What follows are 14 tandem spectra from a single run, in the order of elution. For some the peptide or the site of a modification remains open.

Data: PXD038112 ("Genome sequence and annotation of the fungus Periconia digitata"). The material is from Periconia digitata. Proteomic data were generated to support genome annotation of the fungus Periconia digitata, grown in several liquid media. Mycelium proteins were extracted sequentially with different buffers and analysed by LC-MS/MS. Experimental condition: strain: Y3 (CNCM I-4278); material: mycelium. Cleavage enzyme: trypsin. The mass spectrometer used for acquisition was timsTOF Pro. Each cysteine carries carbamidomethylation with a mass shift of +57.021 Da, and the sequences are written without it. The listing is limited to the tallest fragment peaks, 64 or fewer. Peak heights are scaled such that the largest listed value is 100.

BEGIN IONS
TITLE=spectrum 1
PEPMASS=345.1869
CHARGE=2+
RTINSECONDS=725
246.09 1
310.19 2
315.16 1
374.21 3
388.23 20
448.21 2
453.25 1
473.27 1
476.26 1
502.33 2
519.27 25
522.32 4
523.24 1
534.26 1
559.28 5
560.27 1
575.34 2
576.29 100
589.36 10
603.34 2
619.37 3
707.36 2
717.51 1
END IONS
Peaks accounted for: 576.29 y6, 519.27 y5, 388.23 y4
Suggested sequence: LGMGVGR (prob. 85%)
Modifications: none
Bonds covered: 3 of 6
Species: Periconia digitata
Observed mass: 688.359 Da
Order taken from the database: G4-R7

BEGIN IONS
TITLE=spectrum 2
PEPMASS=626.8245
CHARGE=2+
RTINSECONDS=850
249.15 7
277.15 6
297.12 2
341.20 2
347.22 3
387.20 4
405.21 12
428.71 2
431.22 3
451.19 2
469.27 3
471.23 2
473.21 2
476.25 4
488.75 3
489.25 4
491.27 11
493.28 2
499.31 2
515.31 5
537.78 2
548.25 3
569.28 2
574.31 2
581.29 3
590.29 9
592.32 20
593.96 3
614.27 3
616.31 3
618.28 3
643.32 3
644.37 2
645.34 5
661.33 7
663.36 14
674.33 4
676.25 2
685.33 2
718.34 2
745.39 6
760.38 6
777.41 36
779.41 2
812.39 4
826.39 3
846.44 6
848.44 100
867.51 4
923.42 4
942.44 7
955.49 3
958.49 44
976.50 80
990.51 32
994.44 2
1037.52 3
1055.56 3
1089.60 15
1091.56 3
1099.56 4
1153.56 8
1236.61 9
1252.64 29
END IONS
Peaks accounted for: 848.44 y9, 976.50 y10, 958.49 y10-H2O, 777.41 y8, 1252.64 prec, 592.32 y6, 1089.60 y11, 663.36 y7, 405.21 b3, 491.27 y5, 590.29 b5, 249.15 a2, 661.33 b6, 277.15 b2, 760.38 y8-NH3, 387.20 b3-H2O, 476.25 b4, 488.75 y10++, 347.22 y3, 643.32 b6-H2O, 574.31 y6-H2O
Suggested sequence: YLQANATGSLSK (prob. 99%)
Modifications: none
Bonds covered: 8 of 11
Species: Periconia digitata
Observed mass: 1251.634 Da
Order taken from the database: G8-S9, L10-K12

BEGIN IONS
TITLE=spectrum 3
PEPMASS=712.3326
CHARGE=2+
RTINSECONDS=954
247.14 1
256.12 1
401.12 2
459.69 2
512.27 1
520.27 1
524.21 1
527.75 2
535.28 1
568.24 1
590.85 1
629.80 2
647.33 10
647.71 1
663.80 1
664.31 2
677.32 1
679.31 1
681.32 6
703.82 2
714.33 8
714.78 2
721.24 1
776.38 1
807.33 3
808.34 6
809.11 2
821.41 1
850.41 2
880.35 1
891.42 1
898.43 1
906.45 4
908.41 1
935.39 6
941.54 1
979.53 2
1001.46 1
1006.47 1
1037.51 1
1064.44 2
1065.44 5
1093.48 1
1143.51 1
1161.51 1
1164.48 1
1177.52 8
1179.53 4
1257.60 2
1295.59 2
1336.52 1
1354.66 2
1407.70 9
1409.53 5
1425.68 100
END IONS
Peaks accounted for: 1177.52 y9, 807.33 y6, 459.69 y7-NH3++, 703.82 prec-NH3++, 1064.44 y8, 247.14 b2, 524.21 y8-NH3++
Suggested sequence: VFLEQCESQQR (prob. 90%)
Modifications: only the fixed ones
Bonds covered: 3 of 10
Species: Periconia digitata
Observed mass: 1422.651 Da
Order taken from the database: V1-F2, E4-Q5, C6-R11

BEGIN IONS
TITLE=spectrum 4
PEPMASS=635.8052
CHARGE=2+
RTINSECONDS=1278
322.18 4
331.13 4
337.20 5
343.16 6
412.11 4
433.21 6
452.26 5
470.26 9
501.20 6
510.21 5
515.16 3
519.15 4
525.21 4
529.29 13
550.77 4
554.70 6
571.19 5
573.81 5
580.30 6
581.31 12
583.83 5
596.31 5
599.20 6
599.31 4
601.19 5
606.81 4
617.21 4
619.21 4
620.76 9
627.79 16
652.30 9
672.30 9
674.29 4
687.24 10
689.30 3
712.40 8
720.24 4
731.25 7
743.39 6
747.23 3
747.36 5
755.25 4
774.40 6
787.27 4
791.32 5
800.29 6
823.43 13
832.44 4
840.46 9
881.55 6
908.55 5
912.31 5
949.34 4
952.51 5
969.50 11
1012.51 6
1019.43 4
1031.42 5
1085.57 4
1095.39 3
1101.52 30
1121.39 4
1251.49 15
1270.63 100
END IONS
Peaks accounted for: 823.43 y7-NH3, 581.31 y5-H2O, 969.50 y8, 672.30 b6, 840.46 y7, 712.40 y6, 452.26 y4-H2O, 599.31 y5, 550.77 y9++
Suggested sequence: [+42.0106]-AGMEQLEVHSK (prob. 90%)
Modifications: acetylation on the N-terminus
Bonds covered: 5 of 10
Species: Periconia digitata
Observed mass: 1269.596 Da
Order taken from the database: A1-G2, E7-K11

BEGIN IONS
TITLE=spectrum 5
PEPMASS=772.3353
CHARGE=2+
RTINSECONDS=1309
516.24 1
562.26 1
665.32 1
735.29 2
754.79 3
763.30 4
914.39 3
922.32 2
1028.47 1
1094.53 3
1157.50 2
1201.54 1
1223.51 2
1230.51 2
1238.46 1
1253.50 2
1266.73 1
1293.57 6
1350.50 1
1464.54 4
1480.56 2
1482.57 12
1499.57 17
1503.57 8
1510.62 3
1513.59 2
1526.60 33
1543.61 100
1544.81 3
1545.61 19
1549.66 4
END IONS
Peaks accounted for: 1293.57 y11, 914.39 y8
Suggested sequence: SYHELSASDMEFK (prob. 60%)
Observed mass: 1542.656 Da

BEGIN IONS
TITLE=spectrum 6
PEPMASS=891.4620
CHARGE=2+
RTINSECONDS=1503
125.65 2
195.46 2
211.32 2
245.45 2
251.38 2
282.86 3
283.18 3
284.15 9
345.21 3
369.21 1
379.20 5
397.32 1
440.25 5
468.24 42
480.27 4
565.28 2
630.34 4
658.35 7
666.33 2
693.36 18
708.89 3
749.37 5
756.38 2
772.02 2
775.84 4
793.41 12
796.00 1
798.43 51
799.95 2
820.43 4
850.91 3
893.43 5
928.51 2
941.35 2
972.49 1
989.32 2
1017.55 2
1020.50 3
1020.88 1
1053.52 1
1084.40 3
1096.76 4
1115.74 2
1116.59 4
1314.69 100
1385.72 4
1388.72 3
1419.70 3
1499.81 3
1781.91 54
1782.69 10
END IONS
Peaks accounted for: 1314.69 y13, 798.43 y16++, 468.24 b5, 693.36 y14++, 379.20 b4-H2O, 749.37 b8-H2O, 440.25 a5, 1385.72 y14, 630.34 y6, 1116.59 y11, 1419.70 b15-H2O, 345.21 y3, 1053.52 b11
Suggested sequence: DAPIAPTTGQTVEGVTPK (prob. 90%)
Modifications: none
Bonds covered: 7 of 17
Species: Periconia digitata
Observed mass: 1780.909 Da
Order taken from the database: D1-A2, P3-I4, P6-T7, T8-T11, E13-V15, T16-K18

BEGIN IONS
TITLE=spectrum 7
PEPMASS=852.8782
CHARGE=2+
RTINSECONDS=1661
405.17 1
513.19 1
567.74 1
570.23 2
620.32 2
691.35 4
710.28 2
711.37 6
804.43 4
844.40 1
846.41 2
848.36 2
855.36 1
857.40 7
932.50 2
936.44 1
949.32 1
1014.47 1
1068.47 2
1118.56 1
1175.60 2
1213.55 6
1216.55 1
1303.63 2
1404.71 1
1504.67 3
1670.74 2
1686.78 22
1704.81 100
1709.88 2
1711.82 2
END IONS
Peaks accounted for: 857.40 y7, 1213.55 y10, 1504.67 y13, 848.36 b8, 405.17 b4
Suggested sequence: AEFGSPCVPYEYTGK (prob. 90%)
Modifications: only the fixed ones
Bonds covered: 4 of 14
Species: Periconia digitata
Observed mass: 1703.742 Da
Order taken from the database: A1-E2, F3-G4, P6-V8, P9-K15

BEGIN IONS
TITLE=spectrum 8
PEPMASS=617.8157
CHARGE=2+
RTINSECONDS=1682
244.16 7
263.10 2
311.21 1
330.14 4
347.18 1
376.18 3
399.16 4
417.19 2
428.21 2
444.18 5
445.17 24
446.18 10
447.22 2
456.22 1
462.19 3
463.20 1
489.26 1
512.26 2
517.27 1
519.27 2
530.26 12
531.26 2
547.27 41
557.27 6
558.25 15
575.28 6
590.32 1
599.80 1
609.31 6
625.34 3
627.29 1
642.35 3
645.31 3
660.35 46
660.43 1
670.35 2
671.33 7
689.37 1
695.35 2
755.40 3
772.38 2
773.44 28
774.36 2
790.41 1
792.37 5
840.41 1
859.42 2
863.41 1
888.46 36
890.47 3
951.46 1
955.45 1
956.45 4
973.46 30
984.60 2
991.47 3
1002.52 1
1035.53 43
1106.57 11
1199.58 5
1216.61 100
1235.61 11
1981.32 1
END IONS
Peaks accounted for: 660.35 y6, 1035.53 y9, 547.27 y5, 888.46 y8, 973.46 b9-H2O, 773.44 y7, 445.17 b4-NH3, 558.25 b5-NH3, 1106.57 y10, 671.33 b6-NH3, 244.16 y2, 575.28 b5, 557.27 b5-H2O, 609.31 prec-NH3++, 444.18 b4-H2O, 330.14 b3-NH3, 376.18 FDL internal, 462.19 b4, 991.47 b9, 670.35 b6-H2O, 772.38 b7-NH3, 263.10 FD internal, 447.22 AFDL internal, 859.42 b8-NH3, 428.21 y4-H2O
Suggested sequence: QAFDLITSDPK (prob. 99%)
Modifications: none
Bonds covered: 7 of 10
Species: Periconia digitata
Observed mass: 1233.617 Da
Order taken from the database: T7-D9, P10-K11

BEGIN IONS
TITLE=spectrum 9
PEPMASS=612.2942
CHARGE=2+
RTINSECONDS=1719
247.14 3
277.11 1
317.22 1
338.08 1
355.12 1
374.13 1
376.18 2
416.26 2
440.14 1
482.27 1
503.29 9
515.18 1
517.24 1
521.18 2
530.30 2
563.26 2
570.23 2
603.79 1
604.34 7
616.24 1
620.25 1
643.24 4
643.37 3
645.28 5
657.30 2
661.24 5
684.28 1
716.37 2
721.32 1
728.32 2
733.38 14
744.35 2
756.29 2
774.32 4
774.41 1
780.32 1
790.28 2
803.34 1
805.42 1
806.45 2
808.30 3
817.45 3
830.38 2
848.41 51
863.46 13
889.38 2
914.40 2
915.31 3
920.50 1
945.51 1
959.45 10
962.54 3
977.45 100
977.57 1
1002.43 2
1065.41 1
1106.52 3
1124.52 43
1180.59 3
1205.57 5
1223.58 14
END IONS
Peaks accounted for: 977.45 y8, 848.41 y7, 1124.52 y9, 1223.58 prec, 733.38 y6, 959.45 y8-H2O, 503.29 y4, 604.34 y5, 1106.52 y9-H2O, 247.14 b2, 889.38 b7-H2O, 376.18 b3, 620.25 b5, 317.22 y3, 603.79 prec-NH3++
Suggested sequence: VFEDETWIGK (prob. 99%)
Modifications: none
Bonds covered: 7 of 9
Species: Periconia digitata
Observed mass: 1222.574 Da
Order taken from the database: I8-K10

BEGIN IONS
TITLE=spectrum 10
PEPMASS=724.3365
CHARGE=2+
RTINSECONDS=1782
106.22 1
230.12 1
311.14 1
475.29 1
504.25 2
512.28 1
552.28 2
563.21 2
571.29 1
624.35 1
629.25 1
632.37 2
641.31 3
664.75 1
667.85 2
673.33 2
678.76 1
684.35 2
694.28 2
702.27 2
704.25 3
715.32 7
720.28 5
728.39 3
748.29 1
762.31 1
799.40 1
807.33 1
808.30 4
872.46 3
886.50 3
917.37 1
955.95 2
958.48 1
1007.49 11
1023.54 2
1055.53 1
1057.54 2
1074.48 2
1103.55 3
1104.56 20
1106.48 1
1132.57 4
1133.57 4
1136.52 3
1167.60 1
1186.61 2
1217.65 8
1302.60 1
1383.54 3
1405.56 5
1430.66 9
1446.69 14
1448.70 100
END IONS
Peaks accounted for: 720.28 y6, 728.39 b8, 702.27 y6-H2O, 1167.60 b12, 807.33 y7
Suggested sequence: LGTAQGLSPLNDDM[+15.9949] (prob. 60%)
Observed mass: 1446.658 Da

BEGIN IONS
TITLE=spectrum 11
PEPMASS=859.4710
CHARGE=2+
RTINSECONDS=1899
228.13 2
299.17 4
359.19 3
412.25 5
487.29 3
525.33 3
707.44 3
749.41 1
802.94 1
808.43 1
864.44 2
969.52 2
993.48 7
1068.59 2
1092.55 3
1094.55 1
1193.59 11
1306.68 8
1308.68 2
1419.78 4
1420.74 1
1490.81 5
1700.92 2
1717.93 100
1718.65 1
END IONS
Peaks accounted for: 1717.93 prec, 1193.59 y10, 1306.68 y11, 993.48 y8, 1490.81 y13, 412.25 b4, 299.17 b3, 1419.78 y12, 1092.55 y9, 525.33 b5, 707.44 b7-H2O, 487.29 y4, 359.19 y3, 864.44 y7, 1068.59 b10, 228.13 b2, 969.52 b9, 749.41 y6
Suggested sequence: NLAIITVEDVYKPDK (prob. 99%)
Modifications: none
Bonds covered: 11 of 14
Species: Periconia digitata
Observed mass: 1716.927 Da
Order taken from the database: N1-L2, P13-K15

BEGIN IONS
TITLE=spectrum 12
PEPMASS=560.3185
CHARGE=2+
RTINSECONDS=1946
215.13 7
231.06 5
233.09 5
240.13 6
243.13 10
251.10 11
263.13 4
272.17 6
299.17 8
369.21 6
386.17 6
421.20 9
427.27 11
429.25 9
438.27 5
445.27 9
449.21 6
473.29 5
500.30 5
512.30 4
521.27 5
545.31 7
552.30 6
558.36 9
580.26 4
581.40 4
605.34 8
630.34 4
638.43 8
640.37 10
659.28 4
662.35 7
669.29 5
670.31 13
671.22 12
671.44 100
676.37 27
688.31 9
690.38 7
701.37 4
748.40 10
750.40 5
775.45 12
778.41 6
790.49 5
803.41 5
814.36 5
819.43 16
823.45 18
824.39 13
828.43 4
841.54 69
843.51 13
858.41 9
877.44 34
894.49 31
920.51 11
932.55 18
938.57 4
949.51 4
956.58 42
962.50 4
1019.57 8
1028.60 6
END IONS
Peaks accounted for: 671.44 y6, 841.54 y8, 956.58 y9, 251.10 a2, 427.27 y4-H2O, 558.36 y5, 445.27 y4, 299.17 QIG internal, 938.57 y9-H2O
Suggested sequence: YDGILLQIGK (prob. 99%)
Modifications: none
Bonds covered: 5 of 9
Species: Periconia digitata
Observed mass: 1118.622 Da
Order taken from the database: G3-I4, Q7-K10

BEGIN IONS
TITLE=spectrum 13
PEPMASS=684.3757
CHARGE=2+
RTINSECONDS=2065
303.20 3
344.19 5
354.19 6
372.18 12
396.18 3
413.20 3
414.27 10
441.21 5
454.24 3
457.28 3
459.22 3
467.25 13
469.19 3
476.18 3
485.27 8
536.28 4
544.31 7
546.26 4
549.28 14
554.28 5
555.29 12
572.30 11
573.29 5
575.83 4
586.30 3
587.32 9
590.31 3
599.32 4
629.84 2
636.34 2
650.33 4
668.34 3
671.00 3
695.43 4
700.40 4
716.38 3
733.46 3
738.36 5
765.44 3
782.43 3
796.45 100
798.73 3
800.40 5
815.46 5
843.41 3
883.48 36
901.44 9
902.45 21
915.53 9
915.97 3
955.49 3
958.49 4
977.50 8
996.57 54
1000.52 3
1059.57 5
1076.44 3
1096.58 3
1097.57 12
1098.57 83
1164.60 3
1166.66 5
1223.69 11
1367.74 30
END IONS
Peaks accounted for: 796.45 y8, 996.57 y10, 883.48 y9, 1367.74 prec, 372.18 b5, 572.30 b7, 1223.69 y13, 414.27 y4, 485.27 b6, 1166.66 y12, 782.43 b9
Suggested sequence: GSGGLLSPLGDPLGK (prob. 99%)
Modifications: none
Bonds covered: 7 of 14
Species: Periconia digitata
Observed mass: 1366.737 Da
Order taken from the database: G1-S2, G4-L5, P8-L9, G10-D11, P12-K15

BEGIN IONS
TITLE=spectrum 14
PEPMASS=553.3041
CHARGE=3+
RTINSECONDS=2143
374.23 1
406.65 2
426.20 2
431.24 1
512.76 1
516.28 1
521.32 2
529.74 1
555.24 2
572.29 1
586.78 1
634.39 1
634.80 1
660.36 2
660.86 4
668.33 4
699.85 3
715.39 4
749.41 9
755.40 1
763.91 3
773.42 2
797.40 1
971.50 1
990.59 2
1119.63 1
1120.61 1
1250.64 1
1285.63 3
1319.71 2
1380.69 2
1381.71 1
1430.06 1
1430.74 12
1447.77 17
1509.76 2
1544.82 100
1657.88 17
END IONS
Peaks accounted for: 1544.82 y13, 1447.77 y12, 1430.74 y12-NH3, 749.41 y6, 668.33 b6, 715.39 y12-H2O++, 699.85 b12++, 763.91 y13-H2O++, 555.24 PQAEE internal, 990.59 y8, 660.36 y11++, 426.20 PQAE internal, 1380.69 b12-H2O, 1319.71 y11, 374.23 y3, 512.76 b9++, 1119.63 y9, 634.39 y5
Suggested sequence: IPQAEELKDLFNLK (prob. 99%)
Modifications: none
Bonds covered: 9 of 13
Species: Periconia digitata
Observed mass: 1656.890 Da
Order taken from the database: A4-E5, L7-K8, L10-F11, L13-K14